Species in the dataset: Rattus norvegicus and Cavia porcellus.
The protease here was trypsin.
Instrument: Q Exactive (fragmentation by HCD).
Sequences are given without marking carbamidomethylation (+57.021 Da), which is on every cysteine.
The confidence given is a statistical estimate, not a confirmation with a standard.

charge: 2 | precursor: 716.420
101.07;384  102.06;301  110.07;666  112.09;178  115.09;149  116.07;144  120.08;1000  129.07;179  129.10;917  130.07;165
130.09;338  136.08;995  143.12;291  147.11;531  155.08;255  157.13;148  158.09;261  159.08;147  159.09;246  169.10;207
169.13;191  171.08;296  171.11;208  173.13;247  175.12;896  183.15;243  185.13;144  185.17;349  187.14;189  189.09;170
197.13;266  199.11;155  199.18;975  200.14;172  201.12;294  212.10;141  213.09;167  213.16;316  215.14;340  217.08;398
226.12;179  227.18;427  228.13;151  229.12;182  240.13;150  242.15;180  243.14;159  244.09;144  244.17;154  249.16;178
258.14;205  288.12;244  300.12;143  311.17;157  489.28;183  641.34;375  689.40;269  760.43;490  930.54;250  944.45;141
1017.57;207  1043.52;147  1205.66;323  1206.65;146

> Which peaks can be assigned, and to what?
y1 +R 175.12; y5 489.28; y7 +SL 689.40; y8 +A 760.43; y10 +GI 930.54; y11 +S 1017.57; y13 +TS 1205.66; b2 +II 227.18; y1-NH3 158.09; a2 199.18; int(GIG) 228.13; int(SGI-H2O) 240.13; int(GIA) 242.15; int(SGI) 258.14; Imm-R-NH3 112.09

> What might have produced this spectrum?
IITSSGIASLGIGSR (0.99)

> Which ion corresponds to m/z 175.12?
m/z 175.12 is y1: the last residue (R), charge 1+.

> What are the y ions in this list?
y1, y5, y7, y8, y10, y11 and y13.